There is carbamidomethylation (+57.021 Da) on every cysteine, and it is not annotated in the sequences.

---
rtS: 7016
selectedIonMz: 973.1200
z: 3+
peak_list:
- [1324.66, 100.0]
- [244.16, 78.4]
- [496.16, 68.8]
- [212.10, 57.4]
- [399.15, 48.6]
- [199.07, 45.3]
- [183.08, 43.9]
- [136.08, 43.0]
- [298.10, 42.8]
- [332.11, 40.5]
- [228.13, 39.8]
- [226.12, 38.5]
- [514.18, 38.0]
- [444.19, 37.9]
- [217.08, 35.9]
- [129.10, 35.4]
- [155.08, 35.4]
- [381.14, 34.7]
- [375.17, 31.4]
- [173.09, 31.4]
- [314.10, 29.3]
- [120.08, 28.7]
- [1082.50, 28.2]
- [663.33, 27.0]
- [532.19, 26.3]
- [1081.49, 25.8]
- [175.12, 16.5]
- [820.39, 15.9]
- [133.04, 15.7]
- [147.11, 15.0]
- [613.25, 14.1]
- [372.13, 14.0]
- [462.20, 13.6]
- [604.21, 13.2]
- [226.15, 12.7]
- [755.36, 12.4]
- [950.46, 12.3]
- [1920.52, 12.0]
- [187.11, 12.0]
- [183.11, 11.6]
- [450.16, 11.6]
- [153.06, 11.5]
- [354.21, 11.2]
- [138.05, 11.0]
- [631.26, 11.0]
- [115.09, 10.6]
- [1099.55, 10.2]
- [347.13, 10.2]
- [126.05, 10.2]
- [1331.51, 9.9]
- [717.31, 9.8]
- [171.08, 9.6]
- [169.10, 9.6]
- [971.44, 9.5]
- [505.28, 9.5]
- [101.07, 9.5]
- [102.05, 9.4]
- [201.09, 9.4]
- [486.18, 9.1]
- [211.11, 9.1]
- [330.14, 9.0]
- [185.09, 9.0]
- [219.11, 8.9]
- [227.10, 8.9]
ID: EADTDVQVCPNYSIPQKTDSYFNPK isolated at M+1 (0.85); EADTDVQVCPN[Deamidated]YSIPQKTDSYFNPK (0.05)
Calculated monoisotopic mass: 2915.3284 Da; Explained intensity: 70%; Species: Homo sapiens
Fragment ions for the first candidate: 147.11 [y1], 244.16 [y2], 505.28 [y4], 755.36 [y6], 971.44 [y8], 1099.55 [y9], 1324.66 [y11], 201.09 [b2], 532.19 [b5], 631.26 [b6], 1081.49 [b19^2], 129.10 [y1-18], 226.15 [y2-18], 1082.50 [y9-17], 183.08 [b2-18], 298.10 [b3-18], 399.15 [b4-18], 514.18 [b5-18], 613.25 [b6-18], 102.05 [a1], 173.09 [a2], 199.07 [internal-DT-18], 212.10 [internal-PN], 217.08 [internal-DT], 226.12 [internal-PQ], 228.13 [internal-VQ], 314.10 [internal-DTD-18], 332.11 [internal-DTD], 354.21 [internal-PQK], 372.13 [internal-CPN], 375.17 [internal-PNY], 462.20 [internal-PNYS], 101.07 [Q immonium], 120.08 [F immonium], 133.04 [C(cam) immonium], 136.08 [Y immonium]

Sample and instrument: The origin of the sample is Homo sapiens. Experimental condition: strain: primary human umbilical vein endothelial cells (HUVEC); material: cells; extract: nuclear protein fraction; treatment: untreated control; method: Q Exactive, data-dependent label-free. Protein cleavage by trypsin. Frag. method: HCD.